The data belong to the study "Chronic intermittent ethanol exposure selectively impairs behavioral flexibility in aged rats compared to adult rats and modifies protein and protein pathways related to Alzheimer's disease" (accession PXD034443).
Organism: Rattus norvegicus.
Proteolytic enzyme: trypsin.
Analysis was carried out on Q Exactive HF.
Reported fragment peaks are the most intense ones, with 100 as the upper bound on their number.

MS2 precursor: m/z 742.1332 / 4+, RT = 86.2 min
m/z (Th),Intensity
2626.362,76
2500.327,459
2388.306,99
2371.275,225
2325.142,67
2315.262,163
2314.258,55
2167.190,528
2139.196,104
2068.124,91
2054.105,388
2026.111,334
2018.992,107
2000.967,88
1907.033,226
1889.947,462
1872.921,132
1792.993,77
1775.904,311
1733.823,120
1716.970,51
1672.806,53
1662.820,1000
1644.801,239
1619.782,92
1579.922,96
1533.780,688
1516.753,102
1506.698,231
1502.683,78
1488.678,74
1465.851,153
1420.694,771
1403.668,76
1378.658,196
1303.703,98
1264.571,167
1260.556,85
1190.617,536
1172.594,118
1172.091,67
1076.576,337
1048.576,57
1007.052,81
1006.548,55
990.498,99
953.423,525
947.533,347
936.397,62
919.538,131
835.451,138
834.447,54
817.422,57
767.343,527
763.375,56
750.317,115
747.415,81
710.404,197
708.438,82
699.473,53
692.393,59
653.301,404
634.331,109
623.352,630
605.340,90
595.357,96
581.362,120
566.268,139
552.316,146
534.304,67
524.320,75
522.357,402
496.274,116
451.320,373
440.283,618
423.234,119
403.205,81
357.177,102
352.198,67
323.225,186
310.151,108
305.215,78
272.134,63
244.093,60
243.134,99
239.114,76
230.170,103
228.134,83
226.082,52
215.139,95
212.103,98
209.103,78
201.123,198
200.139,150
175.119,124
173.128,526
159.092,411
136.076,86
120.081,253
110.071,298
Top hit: [TMTpro]-SLITHAPNLENIELYWNSYNNR (prob. 90%)
Theoretical neutral mass: 2964.5055 Da
Mass error: -0.6 ppm
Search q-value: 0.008
Organism: Rattus norvegicus
Measured neutral mass: 2964.504 Da
Stretches of unproven order: S1-Y15
Assigned peaks: 175.119 = y(1); 403.205 = y(3); 566.268 = y(4); 653.301 = y(5); 767.343 = y(6); 953.423 = y(7); 1007.052 = b(15)^2; 272.134 = y(2)-NH3; 750.317 = y(6)-NH3; 936.397 = y(7)-NH3; 110.071 = imm. H; 136.076 = imm. Y; 159.092 = imm. W; 305.215 = whole tag